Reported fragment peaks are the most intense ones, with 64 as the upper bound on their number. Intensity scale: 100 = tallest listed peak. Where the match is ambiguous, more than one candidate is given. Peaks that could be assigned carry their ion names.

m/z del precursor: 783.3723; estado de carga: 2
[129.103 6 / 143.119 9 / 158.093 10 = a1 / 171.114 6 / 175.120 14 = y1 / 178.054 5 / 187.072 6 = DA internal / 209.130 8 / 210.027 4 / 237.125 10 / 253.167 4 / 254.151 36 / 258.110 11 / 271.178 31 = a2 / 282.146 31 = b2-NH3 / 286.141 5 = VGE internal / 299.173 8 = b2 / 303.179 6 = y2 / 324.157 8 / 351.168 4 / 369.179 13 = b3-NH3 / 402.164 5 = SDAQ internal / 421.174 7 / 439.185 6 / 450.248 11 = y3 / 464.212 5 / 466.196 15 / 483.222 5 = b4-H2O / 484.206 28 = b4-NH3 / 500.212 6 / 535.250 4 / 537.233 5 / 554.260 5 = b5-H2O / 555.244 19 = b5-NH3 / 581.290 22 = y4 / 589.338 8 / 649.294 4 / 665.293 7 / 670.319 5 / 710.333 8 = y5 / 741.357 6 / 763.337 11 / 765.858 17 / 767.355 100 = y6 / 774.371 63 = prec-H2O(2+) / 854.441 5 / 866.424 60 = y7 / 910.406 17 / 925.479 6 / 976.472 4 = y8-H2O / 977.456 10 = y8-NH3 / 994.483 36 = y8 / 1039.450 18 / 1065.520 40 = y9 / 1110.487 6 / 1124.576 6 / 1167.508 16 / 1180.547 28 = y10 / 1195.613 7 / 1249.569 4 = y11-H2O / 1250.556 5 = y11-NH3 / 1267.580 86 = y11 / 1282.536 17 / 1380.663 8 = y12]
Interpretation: [Carbamidomethyl]-QLSDAQVGEMFQR (very weak, 35%)
Precursor neutral mass: 1564.730 Da

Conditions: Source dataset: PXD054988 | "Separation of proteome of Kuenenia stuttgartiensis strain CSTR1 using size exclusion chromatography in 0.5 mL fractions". The sample analysed here came from Candidatus Kuenenia stuttgartensis. Protease: trypsin. MS2 spectra: HCD, acquired on Orbitrap Fusion.